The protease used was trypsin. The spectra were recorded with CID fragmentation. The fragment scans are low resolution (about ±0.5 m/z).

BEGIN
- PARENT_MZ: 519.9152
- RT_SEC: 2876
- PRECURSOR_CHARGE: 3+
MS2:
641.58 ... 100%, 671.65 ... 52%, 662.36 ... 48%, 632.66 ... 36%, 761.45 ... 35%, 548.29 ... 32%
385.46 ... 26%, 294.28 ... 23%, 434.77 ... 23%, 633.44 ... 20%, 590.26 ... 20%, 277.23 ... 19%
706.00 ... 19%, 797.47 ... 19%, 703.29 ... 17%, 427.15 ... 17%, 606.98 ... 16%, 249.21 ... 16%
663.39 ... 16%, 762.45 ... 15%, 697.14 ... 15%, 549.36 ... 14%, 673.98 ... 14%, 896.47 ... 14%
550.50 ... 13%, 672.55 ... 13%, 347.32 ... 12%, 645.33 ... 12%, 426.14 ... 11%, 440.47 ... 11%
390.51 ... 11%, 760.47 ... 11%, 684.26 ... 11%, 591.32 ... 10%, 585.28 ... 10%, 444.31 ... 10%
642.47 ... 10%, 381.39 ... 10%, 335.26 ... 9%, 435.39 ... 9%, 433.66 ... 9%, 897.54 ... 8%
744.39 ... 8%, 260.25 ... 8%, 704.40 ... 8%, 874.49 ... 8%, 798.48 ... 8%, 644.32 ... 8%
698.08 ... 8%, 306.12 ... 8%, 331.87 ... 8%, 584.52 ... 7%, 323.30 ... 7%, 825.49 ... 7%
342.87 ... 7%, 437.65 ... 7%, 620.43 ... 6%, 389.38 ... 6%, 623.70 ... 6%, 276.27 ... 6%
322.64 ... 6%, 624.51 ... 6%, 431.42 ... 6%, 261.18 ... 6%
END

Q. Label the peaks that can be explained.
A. 347.32 [y3 +GDR]; 548.29 [y5 +SN]; 662.36 [y6 +N]; 331.87 [y6++]; 761.45 [y7 +V]; 381.39 [y7++]; 874.49 [y8 +L]; 437.65 [y8++]; 584.52 [y11++ +GHV]; 641.58 [y12++ +N]; 706.00 [y13++ +E]; 277.23 [b2 +FE]; 585.28 [b5 +NGH]; 342.87 [b6++ +V]; 797.47 [b7 +L]; 896.47 [b8 +V]; 644.32 [y6-H2O]; 645.33 [y6-NH3]; 744.39 [y7-NH3]; 249.21 [a2]; 663.39 [y6 13C]; 762.45 [y7 13C]; 798.48 [b7 13C]; 897.54 [b8 13C]

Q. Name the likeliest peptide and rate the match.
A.
* FENGHVLVNSNGDR 90%

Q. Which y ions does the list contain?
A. y3, y5, y6, y7, y8, y11, y12 and y13.

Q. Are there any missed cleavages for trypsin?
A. No, none.

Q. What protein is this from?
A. Uncharacterized protein (Bd2726, Q6MJP4, Bdellovibrio bacteriovorus), residues 621 to 634.